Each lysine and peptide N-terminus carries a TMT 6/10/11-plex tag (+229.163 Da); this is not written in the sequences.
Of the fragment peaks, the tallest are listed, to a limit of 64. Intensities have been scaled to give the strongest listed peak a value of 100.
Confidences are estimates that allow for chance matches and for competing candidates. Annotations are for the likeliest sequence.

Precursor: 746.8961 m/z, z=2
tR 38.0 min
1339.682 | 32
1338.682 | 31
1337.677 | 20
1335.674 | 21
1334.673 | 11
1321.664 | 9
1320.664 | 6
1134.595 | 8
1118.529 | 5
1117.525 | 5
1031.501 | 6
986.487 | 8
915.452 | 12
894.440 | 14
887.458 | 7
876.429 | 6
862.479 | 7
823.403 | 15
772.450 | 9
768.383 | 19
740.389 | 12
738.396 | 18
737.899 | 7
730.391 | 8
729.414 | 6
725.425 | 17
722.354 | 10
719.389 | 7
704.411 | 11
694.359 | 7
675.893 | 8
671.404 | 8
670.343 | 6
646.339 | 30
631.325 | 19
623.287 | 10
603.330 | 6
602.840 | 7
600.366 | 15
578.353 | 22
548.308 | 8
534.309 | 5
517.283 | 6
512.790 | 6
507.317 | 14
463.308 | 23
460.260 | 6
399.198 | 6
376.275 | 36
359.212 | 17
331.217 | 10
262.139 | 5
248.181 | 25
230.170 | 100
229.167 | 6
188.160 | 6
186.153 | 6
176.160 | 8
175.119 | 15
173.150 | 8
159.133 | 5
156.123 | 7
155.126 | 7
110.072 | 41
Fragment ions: 376.275 [y1+ +K]; 507.317 [y2+ +M]; 578.353 [y3+ +A]; 725.425 [y4+ +F]; 862.479 [y5+ +H]; 1134.595 [y8+ +TGN]; 359.212 [b1+ +E]; 460.260 [b2+ +T]; 517.283 [b3+ +G]; 631.325 [b4+ +N]; 768.383 [b5+ +H]; 915.452 [b6+ +F]; 986.487 [b7+ +A]; 1117.525 [b8+ +M]; 331.217 [a1+]; 603.330 [a4+]; 740.389 [a5+]; 887.458 [a6+]; 737.899 [p-H2O++]; 110.072 [imm(H)]; 230.170 [cleaved tag]; 1118.529 [b8+ M+1]
Candidate peptides:
1) ETGNHFAMK - secure
Modified residues: only the fixed ones; Formula: C60[13C]8H107N15[15N]2O18S; Cleavages seen: 8 of 8; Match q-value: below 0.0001; Source protein: cAMP-dependent protein kinase catalytic subunit alpha (PRKACA, A0A3Q2IEW5); Position in protein: 65-73; Protein's organism: Equus caballus; Order not fixed by the main ion series: none

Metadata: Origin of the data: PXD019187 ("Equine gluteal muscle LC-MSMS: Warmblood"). Material from Equus caballus was analysed. Recorded for this sample: strain: Warmblood; material: gluteus medius muscle; mixed groups: myofibrillar myopathy and control horses in one TMT10 set; extract: RIPA buffer protein extract, tryptic peptides. Proteins were proteolysed with trypsin. Spectra from Q Exactive HF.